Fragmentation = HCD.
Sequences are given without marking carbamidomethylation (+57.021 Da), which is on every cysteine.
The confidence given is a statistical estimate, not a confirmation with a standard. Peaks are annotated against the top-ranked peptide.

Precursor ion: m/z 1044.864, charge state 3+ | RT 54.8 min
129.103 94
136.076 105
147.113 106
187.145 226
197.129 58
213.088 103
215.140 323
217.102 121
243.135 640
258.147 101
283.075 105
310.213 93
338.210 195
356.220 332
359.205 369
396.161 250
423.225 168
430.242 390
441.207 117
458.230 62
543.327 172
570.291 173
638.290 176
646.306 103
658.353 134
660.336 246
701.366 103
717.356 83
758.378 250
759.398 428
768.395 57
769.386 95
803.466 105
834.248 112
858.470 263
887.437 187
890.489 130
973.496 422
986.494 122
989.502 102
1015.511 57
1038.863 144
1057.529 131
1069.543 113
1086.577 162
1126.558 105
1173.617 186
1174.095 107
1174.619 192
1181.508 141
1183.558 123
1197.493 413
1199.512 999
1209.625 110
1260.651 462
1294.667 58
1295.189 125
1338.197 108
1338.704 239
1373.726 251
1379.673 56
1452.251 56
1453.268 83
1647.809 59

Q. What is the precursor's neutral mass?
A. Using (m/z − 1.00728) × 3, the mass is 3131.570 Da.

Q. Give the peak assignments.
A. 359.205 -> y3+; 430.242 -> y4+; 543.327 -> y5+; 658.353 -> y6+; 759.398 -> y7+; 858.470 -> y8+; 973.496 -> y9+; 1086.577 -> y10+; 1173.617 -> y11+; 1260.651 -> y12+; 1373.726 -> y13+; 1174.095 -> y23++; 1209.625 -> y24++; 1294.667 -> y26++; 1338.197 -> y27++; 1452.251 -> y29++; 458.230 -> b4+; 1015.511 -> b11+; 1069.543 -> y10-NH3+; 213.088 -> b2-NH3+; 768.395 -> b8-H2O+; 769.386 -> b8-NH3+; 1038.863 -> precursor-H2O+++; 258.147 -> internal LSG; 1174.619 -> y11+ 13C; 1338.704 -> y27++ 13C

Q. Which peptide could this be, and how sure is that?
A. QTDLSGLASAAVSKDDSIISSLDVTDIAPSR - 99%

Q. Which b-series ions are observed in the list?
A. b4 and b11.

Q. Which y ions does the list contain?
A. y3, y4, y5, y6, y7, y8, y9, y10, y11, y12, y13, y23, y24, y26, y27 and y29.